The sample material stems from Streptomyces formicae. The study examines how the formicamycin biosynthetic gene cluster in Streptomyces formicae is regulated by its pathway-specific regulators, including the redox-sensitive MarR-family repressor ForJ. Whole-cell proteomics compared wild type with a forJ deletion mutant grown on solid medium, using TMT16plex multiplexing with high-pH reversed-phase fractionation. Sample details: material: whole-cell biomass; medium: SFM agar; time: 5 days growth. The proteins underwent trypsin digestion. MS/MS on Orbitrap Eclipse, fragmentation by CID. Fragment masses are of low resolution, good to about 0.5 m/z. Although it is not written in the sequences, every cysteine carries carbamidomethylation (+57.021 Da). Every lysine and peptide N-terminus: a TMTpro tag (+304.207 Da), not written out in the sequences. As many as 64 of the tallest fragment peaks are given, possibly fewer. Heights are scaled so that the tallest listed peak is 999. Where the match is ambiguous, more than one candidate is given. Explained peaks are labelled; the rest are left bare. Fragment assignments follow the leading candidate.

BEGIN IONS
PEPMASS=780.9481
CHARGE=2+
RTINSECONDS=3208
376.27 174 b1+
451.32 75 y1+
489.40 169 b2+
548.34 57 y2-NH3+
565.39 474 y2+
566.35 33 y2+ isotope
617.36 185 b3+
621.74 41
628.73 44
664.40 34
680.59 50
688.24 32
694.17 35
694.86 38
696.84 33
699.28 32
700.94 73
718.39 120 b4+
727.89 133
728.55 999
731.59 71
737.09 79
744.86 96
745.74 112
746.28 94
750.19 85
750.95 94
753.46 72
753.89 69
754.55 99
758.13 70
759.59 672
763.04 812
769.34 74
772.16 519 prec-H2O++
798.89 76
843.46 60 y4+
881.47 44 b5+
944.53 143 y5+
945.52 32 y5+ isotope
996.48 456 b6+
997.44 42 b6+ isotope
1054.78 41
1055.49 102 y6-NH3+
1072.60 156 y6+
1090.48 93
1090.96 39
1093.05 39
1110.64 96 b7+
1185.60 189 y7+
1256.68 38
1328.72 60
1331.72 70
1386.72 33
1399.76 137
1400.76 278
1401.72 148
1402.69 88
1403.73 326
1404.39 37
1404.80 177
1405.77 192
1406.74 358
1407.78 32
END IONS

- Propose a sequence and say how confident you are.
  {"AIQTYDNK": "95%"}

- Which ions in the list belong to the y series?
  y1, y2, y4, y5, y6 and y7.

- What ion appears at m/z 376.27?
  m/z 376.27: b1+, the first residue (A), charge 1+.